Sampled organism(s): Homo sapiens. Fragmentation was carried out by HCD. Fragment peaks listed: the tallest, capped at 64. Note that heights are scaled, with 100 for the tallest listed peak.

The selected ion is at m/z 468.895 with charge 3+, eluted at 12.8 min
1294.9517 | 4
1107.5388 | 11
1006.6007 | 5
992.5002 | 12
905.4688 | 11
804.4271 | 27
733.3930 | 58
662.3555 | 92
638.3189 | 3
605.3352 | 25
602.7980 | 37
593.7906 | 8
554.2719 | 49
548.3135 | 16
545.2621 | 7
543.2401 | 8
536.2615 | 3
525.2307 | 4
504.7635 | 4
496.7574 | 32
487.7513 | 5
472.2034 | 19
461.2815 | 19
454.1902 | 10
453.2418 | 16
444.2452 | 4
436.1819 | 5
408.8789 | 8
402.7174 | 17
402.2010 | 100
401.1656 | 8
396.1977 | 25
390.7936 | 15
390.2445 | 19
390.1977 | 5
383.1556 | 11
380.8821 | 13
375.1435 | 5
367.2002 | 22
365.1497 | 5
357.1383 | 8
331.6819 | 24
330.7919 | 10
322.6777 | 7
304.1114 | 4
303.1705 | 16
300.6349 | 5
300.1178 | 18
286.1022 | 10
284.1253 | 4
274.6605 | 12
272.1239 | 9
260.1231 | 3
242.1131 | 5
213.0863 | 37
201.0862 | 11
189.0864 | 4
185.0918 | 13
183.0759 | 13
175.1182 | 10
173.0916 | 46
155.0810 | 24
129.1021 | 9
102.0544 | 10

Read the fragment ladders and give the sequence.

Precursor m/z 468.895 at 3+ works out to 1403.663 Da neutral mass.

y ladder as read from the C-terminus, with water plus a proton (19.018) as the base:
y1 175.1182: +156.1004 = R
y3 390.2445: +215.1263 = possibly K + S
y4 461.2815: +71.0370 = A
y5 548.3135: +87.0320 = S
y6 605.3352: +57.0217 = G
y7 662.3555: +57.0203 = G
y8 733.3930: +71.0375 = A
y9 804.4271: +71.0341 = A
y10 905.4688: +101.0417 = T
y11 992.5002: +87.0314 = S
y12 1107.5388: +115.0386 = D
Last y ion to whole peptide (MH+): 297.13 = a gap of unknown composition

The steps fix [gap 297.13]DSTAAGGSA[gap 215.1263]R, where a mass stands for residues that they leave open.

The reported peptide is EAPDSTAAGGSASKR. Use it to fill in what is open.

- EAP: calculated 297.132, observed 297.13
- SK: calculated 215.127, observed 215.1263
The peptide's calculated mass is 1403.664 Da.

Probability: 0.99
Peak identities: 102.05 = a1; 173.09 = a2; 175.12 = y1; 183.08 = b2-H2O; 185.09 = PD-CO internal; 189.09 = ST internal; 201.09 = b2; 213.09 = PD internal; 242.11 = STA-H2O internal; 260.12 = STA internal; 274.66 = y5++; 284.13 = APD internal; 286.10 = DST-H2O internal; 300.12 = PDS internal; 303.17 = y6++; 304.11 = DST internal; 322.68 = y7-H2O++; 331.68 = y7++; 367.20 = y8++; 390.24 = y3; 401.17 = PDST internal; 402.20 = y13+++; 402.72 = y9++; 453.24 = y10++; 461.28 = y4; 472.20 = PDSTA internal; 487.75 = y11-H2O++; 496.76 = y11++; 543.24 = PDSTAA internal; 545.26 = y12-H2O++; 548.31 = y5; 554.27 = y12++; 593.79 = y13-H2O++; 602.80 = y13++; 605.34 = y6; 638.32 = y14++; 662.36 = y7; 733.39 = y8; 804.43 = y9; 905.47 = y10; 992.50 = y11; 1107.54 = y12